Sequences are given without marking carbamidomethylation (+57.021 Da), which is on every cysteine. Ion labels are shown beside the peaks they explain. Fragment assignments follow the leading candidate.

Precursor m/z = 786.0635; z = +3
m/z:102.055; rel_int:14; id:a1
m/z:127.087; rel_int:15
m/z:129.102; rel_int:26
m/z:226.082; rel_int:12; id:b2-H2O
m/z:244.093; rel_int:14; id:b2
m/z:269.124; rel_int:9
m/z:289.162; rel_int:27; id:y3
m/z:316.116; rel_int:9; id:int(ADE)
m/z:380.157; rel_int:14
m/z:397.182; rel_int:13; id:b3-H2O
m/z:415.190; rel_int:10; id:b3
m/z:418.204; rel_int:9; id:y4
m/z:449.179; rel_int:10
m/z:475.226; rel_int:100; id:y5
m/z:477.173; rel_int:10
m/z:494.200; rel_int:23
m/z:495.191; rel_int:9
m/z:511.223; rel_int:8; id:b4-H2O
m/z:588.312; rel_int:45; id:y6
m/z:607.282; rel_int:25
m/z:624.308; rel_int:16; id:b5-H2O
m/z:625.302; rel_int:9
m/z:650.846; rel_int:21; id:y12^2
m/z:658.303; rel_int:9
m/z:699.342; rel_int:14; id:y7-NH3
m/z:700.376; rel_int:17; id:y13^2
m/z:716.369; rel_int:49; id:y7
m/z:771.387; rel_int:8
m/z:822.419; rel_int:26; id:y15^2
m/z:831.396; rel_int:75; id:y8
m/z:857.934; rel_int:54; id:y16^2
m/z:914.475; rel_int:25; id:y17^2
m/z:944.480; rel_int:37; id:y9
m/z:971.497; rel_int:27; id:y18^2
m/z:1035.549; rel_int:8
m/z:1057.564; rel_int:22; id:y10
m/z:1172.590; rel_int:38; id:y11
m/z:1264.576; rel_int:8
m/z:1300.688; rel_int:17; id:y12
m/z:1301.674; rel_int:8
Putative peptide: ENK(+43.01)NLADEVKDLLDQIGEGGR
Match confidence: fairly high, 90%
Next best: none found
Calculated monoisotopic mass: 2355.1666 Da
Intensity explained: 78%
Bonds covered: 16 of 20
Organism: Periplaneta americana
Observed mass: 2355.169 Da

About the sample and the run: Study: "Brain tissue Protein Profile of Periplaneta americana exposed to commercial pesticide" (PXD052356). The specimen is from Periplaneta americana. Brain lysate in urea/thiourea buffer, TCEP/DTT reduction, trypsin digestion, desalting; EASY-nLC 1200 with PepMap C18 50 cm column, 60 min gradient; Q Exactive Plus Orbitrap, m/z 350-2000. Conditions of this sample: material: brain tissue; treatment: commercial pesticide (Laxman Rekha). Proteins were cut into peptides with trypsin. Ion dissociation was performed by HCD.